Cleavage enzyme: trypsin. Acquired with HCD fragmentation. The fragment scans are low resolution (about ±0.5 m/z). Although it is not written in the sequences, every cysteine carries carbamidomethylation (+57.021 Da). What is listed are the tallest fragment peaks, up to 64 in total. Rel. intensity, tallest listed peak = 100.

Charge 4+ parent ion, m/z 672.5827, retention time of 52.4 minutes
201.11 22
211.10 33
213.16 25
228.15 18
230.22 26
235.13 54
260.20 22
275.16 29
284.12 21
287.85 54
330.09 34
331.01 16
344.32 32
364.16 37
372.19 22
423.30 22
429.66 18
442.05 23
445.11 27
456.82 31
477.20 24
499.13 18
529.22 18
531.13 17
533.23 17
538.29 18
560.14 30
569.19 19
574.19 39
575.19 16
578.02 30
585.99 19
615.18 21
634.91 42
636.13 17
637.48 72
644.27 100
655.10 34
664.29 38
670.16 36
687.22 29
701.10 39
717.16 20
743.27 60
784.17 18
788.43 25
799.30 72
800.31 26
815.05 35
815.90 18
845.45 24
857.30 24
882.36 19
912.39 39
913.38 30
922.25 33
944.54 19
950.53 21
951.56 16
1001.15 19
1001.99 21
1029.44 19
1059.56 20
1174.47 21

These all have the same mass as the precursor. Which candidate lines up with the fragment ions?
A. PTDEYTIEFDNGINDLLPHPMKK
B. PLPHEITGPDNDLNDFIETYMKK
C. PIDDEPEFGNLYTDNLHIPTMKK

It's B: PLPHEITGPDNDLNDFIETYMKK.

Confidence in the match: 99%
Marked peaks: 275.16 y2 | 569.19 y4 | 670.16 y5 | 799.30 y6 | 912.39 y7 | 456.82 y7²⁺ | 1059.56 y8 | 1174.47 y9 | 701.10 y11²⁺ | 922.25 y15²⁺ | 615.18 y15³⁺ | 950.53 y16²⁺ | 211.10 b2 | 445.11 b4 | 574.19 b5 | 287.85 b5²⁺ | 687.22 b6 | 344.32 b6²⁺ | 788.43 b7 | 845.45 b8 | 423.30 b8²⁺ | 529.22 b10²⁺ | 644.27 b12²⁺ | 815.05 b15²⁺ | 634.91 b12-H2O²⁺ | 1029.44 a10 | 575.19 b5 iso1 | 800.31 y6 iso1